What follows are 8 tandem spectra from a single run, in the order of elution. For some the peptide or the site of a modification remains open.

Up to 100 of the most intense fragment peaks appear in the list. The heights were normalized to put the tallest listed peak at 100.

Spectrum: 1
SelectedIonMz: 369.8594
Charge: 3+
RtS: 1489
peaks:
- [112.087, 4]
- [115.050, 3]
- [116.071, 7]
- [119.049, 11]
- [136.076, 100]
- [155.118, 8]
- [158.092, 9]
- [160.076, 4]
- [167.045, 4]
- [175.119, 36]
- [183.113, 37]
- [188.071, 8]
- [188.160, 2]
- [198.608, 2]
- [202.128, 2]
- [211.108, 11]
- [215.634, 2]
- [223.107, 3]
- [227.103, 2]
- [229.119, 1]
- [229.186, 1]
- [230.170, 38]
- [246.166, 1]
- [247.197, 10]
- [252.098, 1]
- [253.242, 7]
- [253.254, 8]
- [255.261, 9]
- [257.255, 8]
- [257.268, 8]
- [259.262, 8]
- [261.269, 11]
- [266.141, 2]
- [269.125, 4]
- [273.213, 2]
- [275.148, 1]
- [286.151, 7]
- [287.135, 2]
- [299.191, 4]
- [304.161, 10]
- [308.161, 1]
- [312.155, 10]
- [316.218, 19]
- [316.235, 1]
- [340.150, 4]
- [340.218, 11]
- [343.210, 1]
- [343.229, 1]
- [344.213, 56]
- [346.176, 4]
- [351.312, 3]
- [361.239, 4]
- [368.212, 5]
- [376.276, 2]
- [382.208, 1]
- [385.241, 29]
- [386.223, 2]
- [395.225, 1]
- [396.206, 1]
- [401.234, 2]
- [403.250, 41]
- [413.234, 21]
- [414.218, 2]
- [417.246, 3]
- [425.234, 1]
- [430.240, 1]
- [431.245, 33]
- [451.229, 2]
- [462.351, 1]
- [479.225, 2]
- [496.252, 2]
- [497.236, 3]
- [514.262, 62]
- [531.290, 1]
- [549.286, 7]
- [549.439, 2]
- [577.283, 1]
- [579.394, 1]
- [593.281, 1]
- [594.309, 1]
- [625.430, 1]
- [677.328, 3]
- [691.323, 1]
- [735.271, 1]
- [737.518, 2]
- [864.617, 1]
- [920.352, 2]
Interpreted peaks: 175.12 (y1+ +R); 304.16 (y2+ +E); 417.25 (y3+ +L); 514.26 (y4+ +N[-17.0265]); 677.33 (y5+ +Y); 344.21 (b1+ +[+229.1629]-N); 431.25 (b2+ +S); 594.31 (b3+ +Y); 691.32 (b4+ +N[-17.0265]); 158.09 (y1-NH3+); 286.15 (y2-H2O+); 287.14 (y2-NH3+); 496.25 (y4-H2O+); 497.24 (y4-NH3+); 413.23 (b2-H2O+); 414.22 (b2-NH3+); 577.28 (b3-NH3+); 316.22 (a1+); 403.25 (a2+); 183.11 (internal N[-17.0265]L-CO); 211.11 (internal N[-17.0265]L); 340.15 (internal N[-17.0265]LE); 112.09 (R-NH3 immonium); 136.08 (Y immonium); 230.17 (whole tag)
Ranking:
  [+229.1629]-NSYN[-17.0265]LER 75%
Observed mass: 1106.556 Da

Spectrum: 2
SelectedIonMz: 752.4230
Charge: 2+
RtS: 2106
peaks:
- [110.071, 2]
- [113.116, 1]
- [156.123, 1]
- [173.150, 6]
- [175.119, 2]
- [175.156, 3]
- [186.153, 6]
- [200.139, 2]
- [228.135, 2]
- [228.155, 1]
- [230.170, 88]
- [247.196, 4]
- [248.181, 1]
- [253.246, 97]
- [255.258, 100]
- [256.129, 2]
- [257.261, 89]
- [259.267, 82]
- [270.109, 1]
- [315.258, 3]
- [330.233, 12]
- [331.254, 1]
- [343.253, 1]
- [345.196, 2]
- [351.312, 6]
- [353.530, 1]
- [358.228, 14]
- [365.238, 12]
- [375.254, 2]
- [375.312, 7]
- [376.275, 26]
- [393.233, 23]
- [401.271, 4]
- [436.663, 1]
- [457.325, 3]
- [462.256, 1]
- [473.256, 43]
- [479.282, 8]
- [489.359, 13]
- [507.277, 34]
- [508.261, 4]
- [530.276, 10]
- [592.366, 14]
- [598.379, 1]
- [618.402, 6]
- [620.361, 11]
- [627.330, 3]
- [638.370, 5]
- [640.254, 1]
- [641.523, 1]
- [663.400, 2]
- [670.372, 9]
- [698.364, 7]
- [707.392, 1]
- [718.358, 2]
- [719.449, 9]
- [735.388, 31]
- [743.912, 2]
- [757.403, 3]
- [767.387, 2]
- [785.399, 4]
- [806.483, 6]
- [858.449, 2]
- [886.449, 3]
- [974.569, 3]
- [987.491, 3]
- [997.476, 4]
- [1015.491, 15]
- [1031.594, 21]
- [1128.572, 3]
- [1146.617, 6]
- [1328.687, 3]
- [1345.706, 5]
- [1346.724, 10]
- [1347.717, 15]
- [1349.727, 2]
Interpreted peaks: 376.28 (y1+ +K[+229.1629]); 489.36 (y2+ +I); 618.40 (y3+ +E); 719.45 (y4+ +T); 806.48 (y5+ +S); 974.57 (y7+ +PA); 1031.59 (y8+ +G); 1146.62 (y9+ +N[+0.9840]); 358.23 (b1+ +[+229.1629]-Q); 473.26 (b2+ +N[+0.9840]); 530.28 (b3+ +G); 627.33 (b4+ +P); 698.36 (b5+ +A); 785.40 (b6+ +S); 886.45 (b7+ +T); 1015.49 (b8+ +E); 1128.57 (b9+ +I); 767.39 (b6-H2O+); 997.48 (b8-H2O+); 330.23 (a1+); 670.37 (a5+); 757.40 (a6+); 858.45 (a7+); 987.49 (a8+); 743.91 (precursor-NH3++); 256.13 (internal PAS); 270.11 (internal N[+0.9840]GP); 230.17 (whole tag)
Ranking:
  [+229.1629]-QN[+0.9840]GPASTEIK[+229.1629] 99%
Modifications: a TMT 6/10/11-plex tag on the N-terminus, deamidation on N2 and a TMT 6/10/11-plex tag on K10 | Organism: Pisum sativum | Observed mass: 1502.831 Da | Order taken from the database: none

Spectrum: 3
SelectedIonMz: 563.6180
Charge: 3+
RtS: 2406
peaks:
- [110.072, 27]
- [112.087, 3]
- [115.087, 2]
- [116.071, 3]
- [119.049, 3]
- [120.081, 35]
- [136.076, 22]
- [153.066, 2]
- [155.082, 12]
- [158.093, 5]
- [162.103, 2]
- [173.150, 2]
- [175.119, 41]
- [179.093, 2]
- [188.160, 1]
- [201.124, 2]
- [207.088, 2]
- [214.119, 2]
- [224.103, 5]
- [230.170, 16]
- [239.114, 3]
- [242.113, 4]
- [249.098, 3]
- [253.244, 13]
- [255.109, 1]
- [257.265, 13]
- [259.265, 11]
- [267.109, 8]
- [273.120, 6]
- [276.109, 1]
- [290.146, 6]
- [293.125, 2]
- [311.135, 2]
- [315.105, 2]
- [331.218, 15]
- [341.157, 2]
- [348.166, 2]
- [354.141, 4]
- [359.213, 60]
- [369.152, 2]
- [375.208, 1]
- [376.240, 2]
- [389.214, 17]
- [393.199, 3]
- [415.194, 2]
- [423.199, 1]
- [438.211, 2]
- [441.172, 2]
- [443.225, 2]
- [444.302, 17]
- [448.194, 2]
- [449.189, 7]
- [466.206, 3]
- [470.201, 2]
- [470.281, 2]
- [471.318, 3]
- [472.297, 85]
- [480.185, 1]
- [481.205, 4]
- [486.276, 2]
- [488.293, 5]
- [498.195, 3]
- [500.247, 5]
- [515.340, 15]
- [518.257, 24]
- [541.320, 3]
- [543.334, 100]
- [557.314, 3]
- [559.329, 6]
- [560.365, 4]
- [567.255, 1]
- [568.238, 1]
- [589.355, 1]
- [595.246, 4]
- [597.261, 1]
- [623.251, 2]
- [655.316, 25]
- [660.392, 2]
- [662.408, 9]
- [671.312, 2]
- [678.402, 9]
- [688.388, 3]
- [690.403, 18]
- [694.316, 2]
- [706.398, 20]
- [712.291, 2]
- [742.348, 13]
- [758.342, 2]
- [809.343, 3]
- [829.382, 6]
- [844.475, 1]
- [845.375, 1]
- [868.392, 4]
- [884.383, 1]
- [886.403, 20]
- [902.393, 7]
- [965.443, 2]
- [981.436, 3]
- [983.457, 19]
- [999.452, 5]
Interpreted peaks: 175.12 (y1+ +R); 290.15 (y2+ +D); 389.21 (y3+ +V); 518.26 (y4+ +E); 655.32 (y5+ +H); 742.35 (y6+ +S); 829.38 (y7+ +S); 415.19 (y7++); 886.40 (y8+ +G); 999.45 (y9+ +P[+15.9949]); 359.21 (b1+ +[+229.1629]-E); 472.30 (b2+ +L); 543.33 (b3+ +A); 690.40 (b4+ +F); 158.09 (y1-NH3+); 273.12 (y2-NH3+); 500.25 (y4-H2O+); 868.39 (y8-H2O+); 981.44 (y9-H2O+); 331.22 (a1+); 444.30 (a2+); 515.34 (a3+); 662.41 (a4+); 239.11 (internal HE-CO); 249.10 (internal HE-H2O); 267.11 (internal HE); 354.14 (internal SHE); 369.15 (internal GSSH); 441.17 (internal SSHE); 481.21 (internal HEVD); 110.07 (H immonium); 112.09 (R-NH3 immonium); 120.08 (F immonium); 230.17 (whole tag)
Ranking:
  [+229.1629]-ELAFP[+15.9949]GSSHEVDR 70%
Observed mass: 1687.832 Da

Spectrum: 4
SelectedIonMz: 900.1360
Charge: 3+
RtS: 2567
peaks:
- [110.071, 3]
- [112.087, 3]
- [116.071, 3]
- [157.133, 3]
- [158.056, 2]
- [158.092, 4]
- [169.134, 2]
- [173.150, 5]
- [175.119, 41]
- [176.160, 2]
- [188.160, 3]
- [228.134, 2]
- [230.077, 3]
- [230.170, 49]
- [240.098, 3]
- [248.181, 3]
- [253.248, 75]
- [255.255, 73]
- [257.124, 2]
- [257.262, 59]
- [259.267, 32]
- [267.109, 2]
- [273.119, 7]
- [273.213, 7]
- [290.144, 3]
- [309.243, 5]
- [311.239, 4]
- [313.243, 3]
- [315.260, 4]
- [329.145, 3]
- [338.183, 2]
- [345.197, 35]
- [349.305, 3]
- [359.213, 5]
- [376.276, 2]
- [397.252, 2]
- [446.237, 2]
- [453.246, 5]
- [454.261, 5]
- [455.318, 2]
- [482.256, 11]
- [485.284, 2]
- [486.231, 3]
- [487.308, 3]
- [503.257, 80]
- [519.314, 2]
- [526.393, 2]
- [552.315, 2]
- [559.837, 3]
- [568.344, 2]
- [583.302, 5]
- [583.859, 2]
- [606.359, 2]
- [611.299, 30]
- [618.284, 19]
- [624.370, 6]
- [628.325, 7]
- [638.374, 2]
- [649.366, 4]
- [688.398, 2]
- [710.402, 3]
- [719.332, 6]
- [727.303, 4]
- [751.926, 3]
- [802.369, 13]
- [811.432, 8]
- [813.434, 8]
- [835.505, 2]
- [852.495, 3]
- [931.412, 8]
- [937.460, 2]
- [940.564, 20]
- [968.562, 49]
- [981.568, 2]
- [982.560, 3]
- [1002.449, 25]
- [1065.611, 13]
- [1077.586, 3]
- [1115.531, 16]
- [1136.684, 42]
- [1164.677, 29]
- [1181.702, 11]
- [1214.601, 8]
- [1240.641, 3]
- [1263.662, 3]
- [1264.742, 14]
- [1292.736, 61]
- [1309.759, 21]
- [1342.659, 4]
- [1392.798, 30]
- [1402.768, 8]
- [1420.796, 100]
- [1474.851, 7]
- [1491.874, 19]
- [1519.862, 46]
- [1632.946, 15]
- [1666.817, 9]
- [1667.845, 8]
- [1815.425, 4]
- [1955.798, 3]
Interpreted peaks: -
Ranking: no confident match
Observed mass: 2697.386 Da

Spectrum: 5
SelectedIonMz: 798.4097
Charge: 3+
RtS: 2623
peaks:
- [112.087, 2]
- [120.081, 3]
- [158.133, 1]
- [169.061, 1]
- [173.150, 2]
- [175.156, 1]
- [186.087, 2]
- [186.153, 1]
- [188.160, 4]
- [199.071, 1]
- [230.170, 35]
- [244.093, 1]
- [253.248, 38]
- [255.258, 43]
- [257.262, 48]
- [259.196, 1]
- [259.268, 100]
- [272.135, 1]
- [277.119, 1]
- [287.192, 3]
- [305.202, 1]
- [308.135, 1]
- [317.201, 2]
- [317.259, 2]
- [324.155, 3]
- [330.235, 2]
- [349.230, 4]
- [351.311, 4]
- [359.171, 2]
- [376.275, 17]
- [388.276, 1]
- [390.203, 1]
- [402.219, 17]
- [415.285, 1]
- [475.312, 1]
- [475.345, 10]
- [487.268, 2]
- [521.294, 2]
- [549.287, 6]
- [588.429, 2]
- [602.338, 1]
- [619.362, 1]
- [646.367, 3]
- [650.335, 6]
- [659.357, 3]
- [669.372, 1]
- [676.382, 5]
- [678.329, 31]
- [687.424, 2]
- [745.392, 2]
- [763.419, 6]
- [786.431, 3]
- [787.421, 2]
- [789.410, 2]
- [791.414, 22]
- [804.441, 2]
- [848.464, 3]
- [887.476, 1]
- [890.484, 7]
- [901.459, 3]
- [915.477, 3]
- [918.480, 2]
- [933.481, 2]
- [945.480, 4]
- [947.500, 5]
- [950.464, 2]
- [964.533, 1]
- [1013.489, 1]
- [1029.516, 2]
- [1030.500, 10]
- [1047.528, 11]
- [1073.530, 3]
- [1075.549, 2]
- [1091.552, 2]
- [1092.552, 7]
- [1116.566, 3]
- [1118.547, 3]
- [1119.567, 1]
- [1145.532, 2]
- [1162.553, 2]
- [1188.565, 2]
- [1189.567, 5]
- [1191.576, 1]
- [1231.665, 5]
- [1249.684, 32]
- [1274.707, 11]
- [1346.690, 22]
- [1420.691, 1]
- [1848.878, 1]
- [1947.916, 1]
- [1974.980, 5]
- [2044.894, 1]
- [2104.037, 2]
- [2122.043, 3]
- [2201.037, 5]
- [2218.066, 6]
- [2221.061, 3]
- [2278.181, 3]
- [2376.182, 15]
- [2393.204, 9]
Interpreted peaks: 619.36 (y3+ +K[+229.1629]EN); 676.38 (y4+ +G); 804.44 (y5+ +Q); 918.48 (y6+ +N); 1047.53 (y7+ +E); 1162.55 (y8+ +N[+0.9840]); 287.19 (b1+ +[+229.1629]-G); 402.22 (b2+ +D); 549.29 (b3+ +F); 678.33 (b4+ +E); 791.41 (b5+ +L); 890.48 (b6+ +V); 947.50 (b7+ +G); 1231.67 (b9+ +QR); 1346.69 (b10+ +N[+0.9840]); 244.09 (y2-H2O+); 602.34 (y3-NH3+); 659.36 (y4-NH3+); 786.43 (y5-H2O+); 787.42 (y5-NH3+); 901.46 (y6-NH3+); 1029.52 (y7-H2O+); 1030.50 (y7-NH3+); 1145.53 (y8-NH3+); 1974.98 (y15-NH3+); 259.20 (a1+); 521.29 (a3+); 650.34 (a4+); 763.42 (a5+); 2393.20 (precursor+); 390.20 (internal FEL); 112.09 (R-NH3 immonium); 120.08 (F immonium); 230.17 (whole tag)
Ranking:
  [+229.1629]-GDFELVGQRN[+0.9840]ENQGK[+229.1629]EN 90%
Modifications: a TMT 6/10/11-plex tag on the N-terminus, deamidation on N10 and a TMT 6/10/11-plex tag on K15 | Observed mass: 2392.207 Da | Order taken from the database: Q8-R9, K15-N17

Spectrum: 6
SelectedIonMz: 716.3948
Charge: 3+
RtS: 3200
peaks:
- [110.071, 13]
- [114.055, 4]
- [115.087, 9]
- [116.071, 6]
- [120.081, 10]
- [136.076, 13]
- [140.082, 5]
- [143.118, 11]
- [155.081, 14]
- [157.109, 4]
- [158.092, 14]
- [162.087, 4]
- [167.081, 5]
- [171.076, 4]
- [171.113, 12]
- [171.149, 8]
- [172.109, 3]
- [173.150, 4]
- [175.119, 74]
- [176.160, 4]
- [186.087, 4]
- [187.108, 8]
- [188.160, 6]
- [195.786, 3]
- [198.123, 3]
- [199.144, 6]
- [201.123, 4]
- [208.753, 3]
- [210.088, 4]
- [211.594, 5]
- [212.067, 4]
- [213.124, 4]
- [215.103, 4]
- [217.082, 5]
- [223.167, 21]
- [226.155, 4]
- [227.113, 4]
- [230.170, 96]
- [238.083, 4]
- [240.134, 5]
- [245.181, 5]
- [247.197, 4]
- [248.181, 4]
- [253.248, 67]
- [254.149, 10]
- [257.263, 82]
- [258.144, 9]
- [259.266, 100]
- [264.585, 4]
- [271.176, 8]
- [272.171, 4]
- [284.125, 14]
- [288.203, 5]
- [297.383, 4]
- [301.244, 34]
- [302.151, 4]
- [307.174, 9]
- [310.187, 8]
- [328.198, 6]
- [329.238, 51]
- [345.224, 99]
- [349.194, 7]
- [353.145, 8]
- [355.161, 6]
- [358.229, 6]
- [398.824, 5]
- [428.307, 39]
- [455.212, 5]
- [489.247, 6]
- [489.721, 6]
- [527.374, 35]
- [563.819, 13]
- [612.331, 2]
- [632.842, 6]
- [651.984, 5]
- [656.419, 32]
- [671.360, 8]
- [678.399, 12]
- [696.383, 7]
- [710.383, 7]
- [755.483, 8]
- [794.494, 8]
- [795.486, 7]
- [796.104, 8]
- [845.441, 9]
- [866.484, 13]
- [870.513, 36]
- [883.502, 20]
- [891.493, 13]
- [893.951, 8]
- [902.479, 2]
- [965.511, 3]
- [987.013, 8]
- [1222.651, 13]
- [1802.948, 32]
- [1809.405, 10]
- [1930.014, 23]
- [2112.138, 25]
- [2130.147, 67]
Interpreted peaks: 175.12 (y1+ +R); 288.20 (y2+ +L); 345.22 (y3+ +G); 883.50 (y9+); 563.82 (y11++ +SR); 329.24 (b1+ +[+229.1629]-V); 428.31 (b2+ +V); 527.37 (b3+ +V); 656.42 (b4+ +E); 755.48 (b5+ +V); 870.51 (b6+ +D); 632.84 (b9++ +E[+21.9819]SR); 1802.95 (b15+); 157.11 (y1-H2O+); 158.09 (y1-NH3+); 271.18 (y2-NH3+); 328.20 (y3-NH3+); 301.24 (a1+); 710.38 (precursor-H2O+++); 254.15 (internal PGV); 230.17 (whole tag)
Ranking:
  [+229.1629]-VVVEVDESRPGVVADGLR and a sodium ion in place of a proton (+21.982 Da), position not fixed by the fragments 90%
Organism: Pisum sativum | Observed mass: 2146.163 Da

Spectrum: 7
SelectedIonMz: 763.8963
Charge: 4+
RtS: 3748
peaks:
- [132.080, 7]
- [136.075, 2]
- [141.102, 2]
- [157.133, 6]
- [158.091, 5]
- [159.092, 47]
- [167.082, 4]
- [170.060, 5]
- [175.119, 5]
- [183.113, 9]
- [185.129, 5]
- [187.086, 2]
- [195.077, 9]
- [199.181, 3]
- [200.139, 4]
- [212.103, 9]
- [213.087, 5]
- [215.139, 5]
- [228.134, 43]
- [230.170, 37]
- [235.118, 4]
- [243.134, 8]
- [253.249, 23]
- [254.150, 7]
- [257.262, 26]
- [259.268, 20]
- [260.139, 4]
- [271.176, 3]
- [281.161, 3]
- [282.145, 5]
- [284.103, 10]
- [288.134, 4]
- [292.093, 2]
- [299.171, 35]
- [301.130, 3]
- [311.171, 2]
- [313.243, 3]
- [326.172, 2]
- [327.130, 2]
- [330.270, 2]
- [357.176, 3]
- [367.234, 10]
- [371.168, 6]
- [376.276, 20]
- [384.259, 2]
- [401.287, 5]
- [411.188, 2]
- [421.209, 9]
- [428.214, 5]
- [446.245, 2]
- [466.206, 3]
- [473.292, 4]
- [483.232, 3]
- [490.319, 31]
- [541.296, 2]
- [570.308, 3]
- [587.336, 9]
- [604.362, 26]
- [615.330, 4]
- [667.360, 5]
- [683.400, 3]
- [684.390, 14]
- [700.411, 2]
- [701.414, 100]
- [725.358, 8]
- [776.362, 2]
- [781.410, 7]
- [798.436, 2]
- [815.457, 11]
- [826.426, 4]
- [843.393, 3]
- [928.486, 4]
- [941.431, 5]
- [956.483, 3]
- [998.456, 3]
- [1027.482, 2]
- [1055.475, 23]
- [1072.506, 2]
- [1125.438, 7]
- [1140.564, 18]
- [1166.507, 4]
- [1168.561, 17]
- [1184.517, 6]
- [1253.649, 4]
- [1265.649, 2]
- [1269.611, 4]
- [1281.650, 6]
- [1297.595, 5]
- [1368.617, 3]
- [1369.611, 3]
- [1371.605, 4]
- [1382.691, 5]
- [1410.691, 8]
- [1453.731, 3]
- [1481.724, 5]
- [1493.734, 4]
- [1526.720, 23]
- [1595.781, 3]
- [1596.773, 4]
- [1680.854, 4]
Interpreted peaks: 376.28 (y1+ +K[+229.1629]); 490.32 (y2+ +N); 604.36 (y3+ +N); 701.41 (y4+ +P); 815.46 (y5+ +N); 228.13 (b2+ +LN); 299.17 (b3+ +A); 541.30 (b5+ +LE); 1265.65 (b11+); 1481.72 (b13+ +SE); 473.29 (y2-NH3+); 587.34 (y3-NH3+); 683.40 (y4-H2O+); 684.39 (y4-NH3+); 798.44 (y5-NH3+); 281.16 (b3-H2O+); 282.15 (b3-NH3+); 200.14 (a2+); 271.18 (a3+); 1453.73 (a13+); 157.13 (internal AL-CO); 185.13 (internal AL); 212.10 (internal NP); 213.09 (internal PD); 215.14 (internal LE-CO); 243.13 (internal LE); 260.14 (internal TW-CO); 288.13 (internal TW); 301.13 (internal WN); 327.13 (internal PDN); 357.18 (internal EGGL); 428.21 (internal NALE); 483.23 (internal PDNR); 725.36 (internal PDNRIE); 159.09 (W immonium); 230.17 (whole tag)
Ranking:
  LNALEPDNRIESEGGLIETWNPNNK[+229.1629] 90%
Modifications: a TMT 6/10/11-plex tag on K25 | Organism: Pisum sativum | Observed mass: 3051.556 Da | Order taken from the database: L1-N2, L4-E5, P6-E11, S12-E13, G14-W20

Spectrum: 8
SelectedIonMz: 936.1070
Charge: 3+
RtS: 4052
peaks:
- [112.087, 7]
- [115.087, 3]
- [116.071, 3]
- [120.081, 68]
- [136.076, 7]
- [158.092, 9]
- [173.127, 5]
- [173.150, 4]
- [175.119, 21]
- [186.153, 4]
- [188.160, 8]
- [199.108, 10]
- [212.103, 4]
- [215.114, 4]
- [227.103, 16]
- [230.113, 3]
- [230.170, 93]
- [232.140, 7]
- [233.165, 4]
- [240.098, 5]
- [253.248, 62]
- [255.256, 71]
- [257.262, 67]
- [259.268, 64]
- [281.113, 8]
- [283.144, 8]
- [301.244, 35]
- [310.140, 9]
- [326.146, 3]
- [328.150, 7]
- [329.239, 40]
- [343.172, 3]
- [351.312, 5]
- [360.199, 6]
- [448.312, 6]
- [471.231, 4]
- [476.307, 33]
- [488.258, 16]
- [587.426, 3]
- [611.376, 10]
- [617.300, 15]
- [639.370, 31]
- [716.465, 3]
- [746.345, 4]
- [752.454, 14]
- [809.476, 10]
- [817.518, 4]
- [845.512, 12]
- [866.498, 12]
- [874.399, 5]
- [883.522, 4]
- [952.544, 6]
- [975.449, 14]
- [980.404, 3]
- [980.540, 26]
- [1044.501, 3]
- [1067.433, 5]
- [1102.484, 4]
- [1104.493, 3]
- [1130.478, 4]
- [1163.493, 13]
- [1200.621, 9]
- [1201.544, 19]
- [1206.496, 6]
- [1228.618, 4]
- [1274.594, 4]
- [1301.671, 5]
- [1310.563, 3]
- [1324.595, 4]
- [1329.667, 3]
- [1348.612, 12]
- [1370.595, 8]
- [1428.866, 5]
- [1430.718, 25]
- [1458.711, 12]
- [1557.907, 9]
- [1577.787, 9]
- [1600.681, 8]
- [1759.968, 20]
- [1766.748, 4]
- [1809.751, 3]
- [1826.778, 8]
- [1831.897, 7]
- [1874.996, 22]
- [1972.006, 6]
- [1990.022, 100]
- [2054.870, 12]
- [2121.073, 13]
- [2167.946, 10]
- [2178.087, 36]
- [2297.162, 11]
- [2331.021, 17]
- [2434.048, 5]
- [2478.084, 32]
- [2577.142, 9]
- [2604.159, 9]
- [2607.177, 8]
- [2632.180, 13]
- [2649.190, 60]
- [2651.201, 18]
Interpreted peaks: 175.12 (y1+ +R); 232.14 (y2+ +G); 360.20 (y3+ +Q); 488.26 (y4+ +Q); 617.30 (y5+ +E); 746.35 (y6+ +E); 874.40 (y7+ +Q); 975.45 (y8+ +T); 1104.49 (y9+ +E); 1201.54 (y10+ +P); 1348.61 (y11+ +F); 1826.78 (y15+); 2054.87 (y18+ +GGN); 2167.95 (y19+ +L); 2331.02 (y20+ +Y); 2478.08 (y21+ +F); 329.24 (b1+ +[+229.1629]-V); 476.31 (b2+ +F); 639.37 (b3+ +Y); 752.45 (b4+ +L); 809.48 (b5+ +G); 866.50 (b6+ +G); 980.54 (b7+ +N); 1228.62 (b9+ +PE[+21.9819]); 1329.67 (b10+ +T); 1458.71 (b11+ +E); 2632.18 (b21+); 158.09 (y1-NH3+); 215.11 (y2-NH3+); 343.17 (y3-NH3+); 471.23 (y4-NH3+); 1809.75 (y15-NH3+); 301.24 (a1+); 448.31 (a2+); 611.38 (a3+); 952.54 (a7+); 1200.62 (a9+); 1301.67 (a10+); 1430.72 (a11+); 310.14 (internal PET-H2O); 326.15 (internal GGNP); 328.15 (internal PET); 112.09 (R-NH3 immonium); 120.08 (F immonium); 136.08 (Y immonium); 230.17 (whole tag)
Ranking:
  [+229.1629]-VFYLGGNPETEFPETQEEQQGR with a sodium ion in place of a proton (+21.982 Da) (unlocalised) 90%
Observed mass: 2805.299 Da

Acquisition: Sample organism: Lathyrus oleraceus subsp. oleraceus. The sample: material: seed protein isolate. Protease for the digest: trypsin. Acquired on Q Exactive.